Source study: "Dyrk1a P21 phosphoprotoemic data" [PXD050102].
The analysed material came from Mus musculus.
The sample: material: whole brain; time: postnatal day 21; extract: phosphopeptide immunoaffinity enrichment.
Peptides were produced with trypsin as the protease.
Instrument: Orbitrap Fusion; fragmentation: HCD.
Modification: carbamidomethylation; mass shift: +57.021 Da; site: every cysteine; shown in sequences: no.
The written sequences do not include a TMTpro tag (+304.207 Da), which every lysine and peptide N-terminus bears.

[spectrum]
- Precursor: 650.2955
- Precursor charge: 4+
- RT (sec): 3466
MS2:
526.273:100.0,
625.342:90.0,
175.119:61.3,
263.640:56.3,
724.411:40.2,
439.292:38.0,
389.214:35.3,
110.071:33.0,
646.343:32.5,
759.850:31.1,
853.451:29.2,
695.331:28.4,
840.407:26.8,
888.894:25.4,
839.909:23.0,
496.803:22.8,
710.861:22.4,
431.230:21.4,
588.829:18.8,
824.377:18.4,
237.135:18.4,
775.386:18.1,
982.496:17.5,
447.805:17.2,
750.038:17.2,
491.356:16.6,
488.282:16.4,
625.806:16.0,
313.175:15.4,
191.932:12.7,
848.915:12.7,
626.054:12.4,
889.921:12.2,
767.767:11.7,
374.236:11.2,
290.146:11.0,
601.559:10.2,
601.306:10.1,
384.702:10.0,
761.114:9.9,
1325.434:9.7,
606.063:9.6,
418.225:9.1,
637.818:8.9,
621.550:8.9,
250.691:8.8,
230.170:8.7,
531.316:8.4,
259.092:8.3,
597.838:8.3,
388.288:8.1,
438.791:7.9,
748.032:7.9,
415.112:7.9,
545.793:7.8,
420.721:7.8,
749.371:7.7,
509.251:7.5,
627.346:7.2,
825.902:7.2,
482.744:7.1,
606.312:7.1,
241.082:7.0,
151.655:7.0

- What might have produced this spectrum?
  * S[Phospho]AKDS[Phospho]DDEEEVVHVDR, probability 99%

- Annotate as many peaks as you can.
  526.273 y4+
625.342 y5+
175.119 y1+
263.640 y4++
724.411 y6+
439.292 b3-H3PO4++
389.214 y3+
110.071 H immonium
759.850 b8-H3PO4++
853.451 y7+
695.331 b7-H3PO4++
888.894 b10-H3PO4++
496.803 b4-H3PO4++
824.377 b9-H3PO4++
237.135 int. VH
982.496 y8+
488.282 b3++
625.806 parent-H3PO4++++
313.175 y5++
626.054 parent-H3PO4++++ isotope
290.146 y2+
418.225 y7-H2O++
637.818 b6-H3PO4++
259.092 int. EE
545.793 b4++
509.251 y4-NH3+
482.744 y8-H2O++
241.082 int. EE-H2O